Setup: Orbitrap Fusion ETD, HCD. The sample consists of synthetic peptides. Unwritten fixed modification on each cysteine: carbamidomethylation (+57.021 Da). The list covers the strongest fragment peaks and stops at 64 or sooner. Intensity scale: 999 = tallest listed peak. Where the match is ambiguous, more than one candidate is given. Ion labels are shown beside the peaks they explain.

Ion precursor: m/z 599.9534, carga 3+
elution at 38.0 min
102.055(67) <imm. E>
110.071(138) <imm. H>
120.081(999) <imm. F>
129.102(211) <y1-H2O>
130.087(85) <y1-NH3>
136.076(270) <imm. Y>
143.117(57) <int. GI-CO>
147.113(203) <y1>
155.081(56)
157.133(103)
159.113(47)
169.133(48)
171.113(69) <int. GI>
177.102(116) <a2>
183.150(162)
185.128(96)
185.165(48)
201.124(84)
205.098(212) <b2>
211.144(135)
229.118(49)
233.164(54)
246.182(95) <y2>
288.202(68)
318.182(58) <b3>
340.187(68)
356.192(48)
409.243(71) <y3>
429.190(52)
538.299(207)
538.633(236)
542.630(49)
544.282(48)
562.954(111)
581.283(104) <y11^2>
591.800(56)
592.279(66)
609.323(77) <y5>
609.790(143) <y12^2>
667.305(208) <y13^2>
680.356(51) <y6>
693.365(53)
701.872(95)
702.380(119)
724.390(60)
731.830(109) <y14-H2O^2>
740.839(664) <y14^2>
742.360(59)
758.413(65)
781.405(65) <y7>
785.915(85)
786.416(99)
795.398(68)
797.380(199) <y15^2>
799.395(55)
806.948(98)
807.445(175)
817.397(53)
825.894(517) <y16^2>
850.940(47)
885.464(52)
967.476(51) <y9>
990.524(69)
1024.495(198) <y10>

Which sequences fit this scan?
FGIFDGHGGETAAEYVK
Reliability: 99%

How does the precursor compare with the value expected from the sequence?
Calculated m/z: 599.9529; error: +0.8 ppm.

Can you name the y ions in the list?
y1, y2, y3, y5, y6, y7, y9, y10, y11, y12, y13, y14, y15 and y16.

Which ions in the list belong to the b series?
b2 and b3.